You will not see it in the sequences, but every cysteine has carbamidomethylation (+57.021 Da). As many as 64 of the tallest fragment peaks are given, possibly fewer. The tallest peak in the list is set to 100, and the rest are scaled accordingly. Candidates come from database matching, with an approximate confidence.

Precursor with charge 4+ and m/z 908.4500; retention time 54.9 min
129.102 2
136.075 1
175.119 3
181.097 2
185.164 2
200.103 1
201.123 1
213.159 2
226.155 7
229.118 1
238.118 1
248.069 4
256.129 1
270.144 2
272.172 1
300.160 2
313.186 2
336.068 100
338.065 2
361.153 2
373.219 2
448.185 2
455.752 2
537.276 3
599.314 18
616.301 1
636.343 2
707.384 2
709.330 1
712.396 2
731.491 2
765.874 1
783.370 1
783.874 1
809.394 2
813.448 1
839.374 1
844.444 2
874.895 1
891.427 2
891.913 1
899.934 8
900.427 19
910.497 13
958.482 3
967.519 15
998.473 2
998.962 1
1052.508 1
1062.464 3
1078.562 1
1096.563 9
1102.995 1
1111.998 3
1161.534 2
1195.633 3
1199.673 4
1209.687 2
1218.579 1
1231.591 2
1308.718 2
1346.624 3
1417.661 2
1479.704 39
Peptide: SCLSPKPPQGQEQQGQEDEVVLVEGPTLPETPR isolated at M+1
Estimated confidence: 0.90
Modified residues: only the fixed ones; Elemental formula: C154H249N43O56S; Calculated mass: 3628.7679 Da; Bond coverage: 18 of 32; From protein: NFATC2-interacting protein (NFATC2IP, Q8NCF5); Location: 231-263; Observed mass: 3629.771 Da (M+1 peak); Stretches of unproven order: S1-C2, P5-G10, Q11-Q14, G15-E19, P29-E30
Interpreted peaks: 599.314 = y(5), 967.519 = y(9), 910.497 = y(8), 1096.563 = y(10), 248.069 = b(2), 1062.464 = b(19)++, 1195.633 = y(11), 1111.998 = b(20)++, 175.119 = y(1), 712.396 = y(6), 455.752 = y(8)++, 448.185 = b(4), 300.160 = y(5)++, 361.153 = b(3), 1161.534 = b(21)++, 373.219 = y(3), 313.186 = int SPK, 1308.718 = y(12), 256.129 = int GPT, 783.874 = b(14)++ isotope, 272.172 = y(2), 238.118 = int GPT-H2O, 783.370 = b(14)++, 1052.508 = b(10), 813.448 = y(7), 1102.995 = b(20)-H2O++
Probable second peptide in the scan: QASLADCLNHAVGFASR (2+, m/z 908.94): 200.103 = b(2), 537.276 = y(5), 636.343 = y(6), 707.384 = y(7), 844.444 = y(8), 958.482 = y(9), 1231.591 = y(11), 1346.624 = y(12), 1417.661 = y(13)

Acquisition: Origin (species): Homo sapiens. Conditions of this sample: strain: HEK293; material: cells; extract: total proteome; method: SILAC labelling; fraction: 01. Protein cleavage by trypsin. Fragmentation method: HCD.